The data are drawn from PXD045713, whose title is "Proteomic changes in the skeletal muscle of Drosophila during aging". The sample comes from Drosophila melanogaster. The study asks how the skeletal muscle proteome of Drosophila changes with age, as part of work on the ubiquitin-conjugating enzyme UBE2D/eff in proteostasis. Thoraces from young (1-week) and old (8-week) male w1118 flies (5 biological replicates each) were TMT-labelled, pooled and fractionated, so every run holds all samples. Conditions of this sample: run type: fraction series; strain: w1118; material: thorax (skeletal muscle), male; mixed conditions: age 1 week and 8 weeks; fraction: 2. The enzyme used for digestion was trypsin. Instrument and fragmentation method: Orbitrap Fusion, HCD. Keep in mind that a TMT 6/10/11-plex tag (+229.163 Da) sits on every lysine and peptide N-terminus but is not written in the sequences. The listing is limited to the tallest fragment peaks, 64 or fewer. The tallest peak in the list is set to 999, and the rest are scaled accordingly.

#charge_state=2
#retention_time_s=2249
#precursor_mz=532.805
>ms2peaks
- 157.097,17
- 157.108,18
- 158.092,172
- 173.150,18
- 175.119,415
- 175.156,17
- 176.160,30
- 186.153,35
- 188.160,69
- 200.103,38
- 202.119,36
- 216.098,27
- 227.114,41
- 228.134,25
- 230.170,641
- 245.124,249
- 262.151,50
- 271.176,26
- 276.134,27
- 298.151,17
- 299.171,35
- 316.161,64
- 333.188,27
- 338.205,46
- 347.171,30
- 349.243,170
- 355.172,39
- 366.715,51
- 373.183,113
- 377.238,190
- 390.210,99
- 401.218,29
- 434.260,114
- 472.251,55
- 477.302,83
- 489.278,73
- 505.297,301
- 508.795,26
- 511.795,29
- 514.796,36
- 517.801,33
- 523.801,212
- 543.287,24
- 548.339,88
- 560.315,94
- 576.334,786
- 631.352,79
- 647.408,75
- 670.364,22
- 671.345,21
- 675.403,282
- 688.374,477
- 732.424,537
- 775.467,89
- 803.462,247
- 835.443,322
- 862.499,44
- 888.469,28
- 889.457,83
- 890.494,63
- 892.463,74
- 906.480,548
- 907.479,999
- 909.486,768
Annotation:
y1 +R: 175.119
y2 +S: 262.151
y3 +A: 333.188
y4 +G: 390.210
y5 +V: 489.278
y6 +A: 560.315
y7 +A: 631.352
y8 +G: 688.374
b1 +F: 377.238
b2 +G: 434.260
b3 +A: 505.297
b4 +A: 576.334
b5 +V: 675.403
b6 +G: 732.424
b7 +A: 803.462
b8 +S: 890.494
y1-H2O: 157.108
y1-NH3: 158.092
y2-NH3: 245.124
y3-NH3: 316.161
y4-NH3: 373.183
y5-NH3: 472.251
y6-NH3: 543.287
y8-H2O: 670.364
y8-NH3: 671.345
a1: 349.243
a3: 477.302
a4: 548.339
a5: 647.408
a7: 775.467
a8: 862.499
prec-H2O++: 523.801
VG internal: 157.097
GAA internal: 200.103
GAS internal: 216.098
AVG internal: 228.134
GAAV internal: 299.171
tag ion: 230.170
Top candidate: FGAAVGASR
ID confidence: 0.99
Competing matches: nothing close
Elemental formula: C44[13C]4H78N13[15N]O13
Theoretical neutral mass: 1063.5977 Da
Matched intensity: 64%
Bonds covered: 8 of 8
Species: Drosophila melanogaster
Measured neutral mass: 1063.595 Da